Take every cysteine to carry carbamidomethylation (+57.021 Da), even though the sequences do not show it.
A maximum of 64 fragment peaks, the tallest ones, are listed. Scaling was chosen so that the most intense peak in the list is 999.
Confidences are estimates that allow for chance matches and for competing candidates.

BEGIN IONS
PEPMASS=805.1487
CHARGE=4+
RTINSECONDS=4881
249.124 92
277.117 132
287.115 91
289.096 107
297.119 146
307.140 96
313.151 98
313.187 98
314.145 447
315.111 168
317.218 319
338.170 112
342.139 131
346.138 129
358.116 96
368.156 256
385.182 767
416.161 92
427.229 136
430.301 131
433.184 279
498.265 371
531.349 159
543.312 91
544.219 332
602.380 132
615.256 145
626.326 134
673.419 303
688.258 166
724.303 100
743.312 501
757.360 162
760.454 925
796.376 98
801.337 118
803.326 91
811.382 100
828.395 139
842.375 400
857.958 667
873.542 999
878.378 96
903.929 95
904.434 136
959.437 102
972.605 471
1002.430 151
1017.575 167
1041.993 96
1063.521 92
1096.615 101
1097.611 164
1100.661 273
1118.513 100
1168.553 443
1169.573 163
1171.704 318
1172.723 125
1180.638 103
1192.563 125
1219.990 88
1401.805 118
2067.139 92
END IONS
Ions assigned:
317.218 y3+
430.301 y4+
531.349 y5+
602.380 y6+
673.419 y7+
760.454 y8+
873.542 y9+
972.605 y10+
1100.661 y11+
1171.704 y12+
857.958 y17++
314.145 b3+
385.182 b4+
498.265 b5+
626.326 b6+
757.360 b7+
828.395 b8+
297.119 b3-NH3+
368.156 b4-NH3+
811.382 b8-NH3+
289.096 CQ internal
313.187 QAI internal
315.111 PGC internal
416.161 PGCT internal
427.229 NQAI internal
544.219 PGCTQ internal
615.256 PGCTQA internal
Plausible peptides:
#1 ANQAIQMACQSLGEPGCTQAQVLSAATIVAK isolated at M+1 - 90%
PTMs: only the fixed ones
Chemical formula: C133H226N40O46S3
Source protein: Talin-1 (TLN1, Q9Y490)
Position in protein: 1470-1500

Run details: Origin (species): Homo sapiens. Sample conditions: clinical group: rheumatoid arthritis; material: CD19+ B cells; method: LC-MS/MS Q Exactive. The sample was digested using trypsin. The technique used to fragment the peptides was HCD.